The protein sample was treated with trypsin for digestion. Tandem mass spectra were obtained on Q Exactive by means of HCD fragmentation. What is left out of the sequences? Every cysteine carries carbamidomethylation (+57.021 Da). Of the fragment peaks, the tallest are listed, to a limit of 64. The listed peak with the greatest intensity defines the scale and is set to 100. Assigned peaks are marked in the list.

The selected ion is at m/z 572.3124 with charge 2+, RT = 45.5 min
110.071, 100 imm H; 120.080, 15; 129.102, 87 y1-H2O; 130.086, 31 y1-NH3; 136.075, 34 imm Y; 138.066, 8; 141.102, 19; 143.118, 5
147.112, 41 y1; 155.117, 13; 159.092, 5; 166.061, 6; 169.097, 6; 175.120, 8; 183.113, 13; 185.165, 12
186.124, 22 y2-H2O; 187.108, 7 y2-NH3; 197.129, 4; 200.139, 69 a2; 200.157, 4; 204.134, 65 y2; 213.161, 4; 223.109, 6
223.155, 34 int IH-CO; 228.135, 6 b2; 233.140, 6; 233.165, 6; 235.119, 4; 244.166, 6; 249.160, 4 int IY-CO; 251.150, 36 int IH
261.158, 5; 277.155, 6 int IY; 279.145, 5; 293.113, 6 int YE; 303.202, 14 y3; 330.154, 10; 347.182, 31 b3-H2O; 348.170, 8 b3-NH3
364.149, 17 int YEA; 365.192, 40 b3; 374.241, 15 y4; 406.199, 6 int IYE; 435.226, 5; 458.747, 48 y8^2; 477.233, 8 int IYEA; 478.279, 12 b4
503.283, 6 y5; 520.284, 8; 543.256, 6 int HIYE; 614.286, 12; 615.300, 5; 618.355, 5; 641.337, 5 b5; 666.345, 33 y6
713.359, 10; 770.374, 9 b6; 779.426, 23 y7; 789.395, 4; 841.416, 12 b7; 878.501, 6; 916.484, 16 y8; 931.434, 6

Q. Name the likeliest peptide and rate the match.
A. {"NIHIYEAVGK": 0.99}

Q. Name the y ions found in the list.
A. y1, y2, y3, y4, y5, y6, y7 and y8.